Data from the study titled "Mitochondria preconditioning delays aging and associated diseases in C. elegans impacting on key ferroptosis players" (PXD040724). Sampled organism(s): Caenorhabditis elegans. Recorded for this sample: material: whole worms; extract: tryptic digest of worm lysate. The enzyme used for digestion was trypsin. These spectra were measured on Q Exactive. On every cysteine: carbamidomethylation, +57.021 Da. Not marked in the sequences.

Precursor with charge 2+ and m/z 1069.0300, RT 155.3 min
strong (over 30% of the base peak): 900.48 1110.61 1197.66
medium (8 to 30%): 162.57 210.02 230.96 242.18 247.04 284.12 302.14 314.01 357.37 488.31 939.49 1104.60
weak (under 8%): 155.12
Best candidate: DSVVDNYFSPLPNNSDLKL - 0.90
Calculated mass: 2136.0375 Da
Precursor mass error: +3.7 ppm
Explained intensity: 73%
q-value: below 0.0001
From protein: 3-hydroxyisobutyryl-CoA hydrolase, mitochondrial (hach-1, Q19278)
Position in protein: 368-386
Peak identities:
y4: 488.31
y8: 900.48
y10: 1110.61
y11: 1197.66
b3: 302.14
y2-H2O: 242.18
b3-H2O: 284.12